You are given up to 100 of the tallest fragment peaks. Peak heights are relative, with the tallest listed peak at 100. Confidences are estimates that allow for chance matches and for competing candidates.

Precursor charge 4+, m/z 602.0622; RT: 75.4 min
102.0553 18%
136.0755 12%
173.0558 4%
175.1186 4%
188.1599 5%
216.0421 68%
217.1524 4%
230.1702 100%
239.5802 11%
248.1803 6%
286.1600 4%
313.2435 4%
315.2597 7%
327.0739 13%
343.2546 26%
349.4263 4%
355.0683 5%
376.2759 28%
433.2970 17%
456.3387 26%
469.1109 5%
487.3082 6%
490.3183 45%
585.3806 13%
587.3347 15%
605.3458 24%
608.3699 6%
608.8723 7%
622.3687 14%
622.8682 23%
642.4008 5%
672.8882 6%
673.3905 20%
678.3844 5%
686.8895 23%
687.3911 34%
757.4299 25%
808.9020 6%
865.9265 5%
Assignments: {"y1 +K[TMT6plex]": 376.2759, "y2 +G": 433.2970, "y2(2+)": 217.1524, "y3 +G": 490.3183, "y4 +D": 605.3458, "b1 +[TMT6plex]-L": 343.2546, "b2 +L": 456.3387, "b3 +E": 585.3806, "b4 +G": 642.4008, "b5 +D": 757.4299, "b7(2+) +EK[TMT6plex]": 622.3687, "b8(2+) +E": 686.8895, "y4-18": 587.3347, "a1": 315.2597, "int GD": 173.0558, "int EK[TMT6plex]": 487.3082, "imm. E": 102.0553, "imm. Y": 136.0755, "imm. Y(ph)": 216.0421, "cleaved tag": 230.1702, "b8(2+) M+1": 687.3911}
Suggested sequence: [TMT6plex]-LLEGDEK[TMT6plex]EY[Phospho]NADGGK[TMT6plex]
Certainty: high, 99%
Elemental formula: C93[13C]12H169N21[15N]3O37P
Precursor error: +2.7 ppm
Intensity explained: 79%
From protein: Receptor tyrosine-protein kinase erbB-4 (ERBB4, Q15303)
Protein positions: 867-881
Taxon: Homo sapiens
Precursor neutral mass: 2404.220 Da
Residues the ladder does not order: E6-K7, Y9-A11

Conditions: In terms of species, the sample is from Homo sapiens. Recorded for this sample: material: epithelial cells; health: HER2-positive breast cancer; extract: phosphotyrosine immunoprecipitation and IMAC phosphopeptide enrichment. Cleaved with trypsin. Run on Q Exactive, fragmented with HCD.